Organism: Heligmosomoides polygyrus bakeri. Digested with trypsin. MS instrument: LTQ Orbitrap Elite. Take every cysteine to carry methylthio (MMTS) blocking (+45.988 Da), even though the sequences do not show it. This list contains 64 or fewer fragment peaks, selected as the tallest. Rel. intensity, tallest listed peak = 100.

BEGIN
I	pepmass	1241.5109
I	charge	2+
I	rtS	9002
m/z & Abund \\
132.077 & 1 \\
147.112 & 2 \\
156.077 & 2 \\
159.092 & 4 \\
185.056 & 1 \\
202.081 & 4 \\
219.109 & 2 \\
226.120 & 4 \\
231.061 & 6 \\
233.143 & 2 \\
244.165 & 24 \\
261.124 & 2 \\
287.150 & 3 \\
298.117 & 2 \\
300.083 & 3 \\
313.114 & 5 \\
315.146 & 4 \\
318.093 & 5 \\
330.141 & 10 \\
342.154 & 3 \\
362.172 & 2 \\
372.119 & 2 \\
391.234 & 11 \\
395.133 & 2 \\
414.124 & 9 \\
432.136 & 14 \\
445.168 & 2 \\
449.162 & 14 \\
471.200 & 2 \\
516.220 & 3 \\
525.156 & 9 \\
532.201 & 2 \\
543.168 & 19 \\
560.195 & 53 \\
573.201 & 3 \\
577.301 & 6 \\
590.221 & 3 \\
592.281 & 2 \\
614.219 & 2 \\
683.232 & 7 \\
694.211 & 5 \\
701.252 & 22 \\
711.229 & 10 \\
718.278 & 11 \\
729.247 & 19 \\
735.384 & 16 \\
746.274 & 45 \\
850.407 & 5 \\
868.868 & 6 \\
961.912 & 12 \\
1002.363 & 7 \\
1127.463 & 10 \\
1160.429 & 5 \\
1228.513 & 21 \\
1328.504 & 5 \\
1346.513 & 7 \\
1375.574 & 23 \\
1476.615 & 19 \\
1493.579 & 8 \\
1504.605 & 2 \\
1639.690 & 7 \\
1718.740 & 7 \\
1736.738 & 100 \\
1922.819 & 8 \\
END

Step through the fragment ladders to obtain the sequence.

Taking the precursor at m/z 1241.5109 with its charge of 2+, we get a neutral mass of 2481.007 Da.

y ladder, read from the C-terminal end, beginning with water plus a proton (19.018):
y1 147.112: +128.094 = K
y2 244.165: +97.053 = P
y3 391.234: +147.069 = F
y? 735.384: +344.150 = an unread stretch
y? 850.407: +115.023 = D
y? 1127.463: +277.056 = a gap consistent with C(+45.99) + Q
y? 1228.513: +101.050 = T
y? 1375.574: +147.061 = F
y? 1476.615: +101.041 = T
y? 1639.690: +163.075 = Y
y? 1736.738: +97.048 = P
y? 1922.819: +186.081 = W
Going from the last y ion to the whole peptide (MH+): 559.20 = an unread stretch

The b series is read from the N-terminus and starts from a proton (1.007):
b2 231.061: +230.054 = possibly D + D
b3 318.093: +87.032 = S
b4 432.136: +114.043 = N
b5 560.195: +128.059 = Q
b6 746.274: +186.079 = W

Sequence with mass gaps: [gap 230.054]SNQWPYTFT[gap 277.056]D[gap 344.150]FPK.

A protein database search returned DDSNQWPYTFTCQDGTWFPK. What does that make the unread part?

Gap 230.054 -> DD (230.054)
Gap 277.056 -> C(mmts)Q (277.055)
Gap 344.150 -> GTW (344.148)
Calculated mass 2481.004 Da; observed 2481.007 Da.

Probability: 99%
Peaks accounted for: [(147.112, "y1"), (159.092, "imm. W"), (202.081, "int(SN)"), (231.061, "b2"), (244.165, "y2"), (261.124, "int(PY)"), (287.150, "int(QW-CO)"), (300.083, "b3-H2O"), (315.146, "int(QW)"), (318.093, "b3"), (330.141, "int(SNQ)"), (362.172, "int(PYT)"), (391.234, "y3"), (414.124, "b4-H2O"), (432.136, "b4"), (445.168, "int(DSNQ)"), (516.220, "int(SNQW)"), (532.201, "a5"), (543.168, "b5-NH3"), (560.195, "b5"), (718.278, "a6"), (729.247, "b6-NH3"), (735.384, "y6"), (746.274, "b6"), (850.407, "y7"), (868.868, "y14²⁺"), (961.912, "y15²⁺"), (1127.463, "y9"), (1228.513, "y10"), (1375.574, "y11"), (1476.615, "y12"), (1639.690, "y13"), (1718.740, "y14-H2O"), (1736.738, "y14"), (1922.819, "y15")]